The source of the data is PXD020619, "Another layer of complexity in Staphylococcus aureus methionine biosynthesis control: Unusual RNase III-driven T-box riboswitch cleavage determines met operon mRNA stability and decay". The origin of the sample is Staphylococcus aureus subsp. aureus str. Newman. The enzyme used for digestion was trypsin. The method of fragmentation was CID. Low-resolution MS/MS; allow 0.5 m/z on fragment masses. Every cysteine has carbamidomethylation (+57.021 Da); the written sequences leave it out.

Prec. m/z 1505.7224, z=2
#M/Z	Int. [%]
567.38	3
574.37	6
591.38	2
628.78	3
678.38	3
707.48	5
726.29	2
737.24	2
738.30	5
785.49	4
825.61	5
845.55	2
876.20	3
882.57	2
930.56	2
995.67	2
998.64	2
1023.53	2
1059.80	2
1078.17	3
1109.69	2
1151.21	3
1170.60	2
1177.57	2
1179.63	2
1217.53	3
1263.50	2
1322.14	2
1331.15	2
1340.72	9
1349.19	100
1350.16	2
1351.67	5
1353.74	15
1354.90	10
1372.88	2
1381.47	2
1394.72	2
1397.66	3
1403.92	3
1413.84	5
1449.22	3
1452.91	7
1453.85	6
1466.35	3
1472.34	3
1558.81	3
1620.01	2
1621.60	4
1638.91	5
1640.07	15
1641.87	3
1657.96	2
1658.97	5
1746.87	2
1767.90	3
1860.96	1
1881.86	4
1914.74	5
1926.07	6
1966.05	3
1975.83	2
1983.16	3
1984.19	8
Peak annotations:
567.38: y5
995.67: y9
1353.74: y12
1452.91: y13
1638.91: y14
1767.90: y15
1881.86: y16
1983.16: y17
1372.88: b14
1558.81: b15
1657.96: b16
1966.05: y17-NH3
1640.07: b16-H2O
1354.90: y12 iso1
1453.85: y13 iso1
Peptide call: NAEPGVGFNAATNEWVNMLEEGIVDPTK[+8.0142], high, 90%
Mods: a heavy SILAC label on K28 | Formula: C125[13C]6H200N32[15N]2O45S | Theoretical neutral mass: 3009.4270 Da | Matched intensity: 25% | Cleavages seen: 8 of 27 | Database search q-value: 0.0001 | Protein: Chaperonin GroEL (groEL, A6QIM7) | Location: 468-495 | Precursor neutral mass: 3009.430 Da | Order not shown by the fragments: N1-A11, N17-L19, E20-I23, V24-K28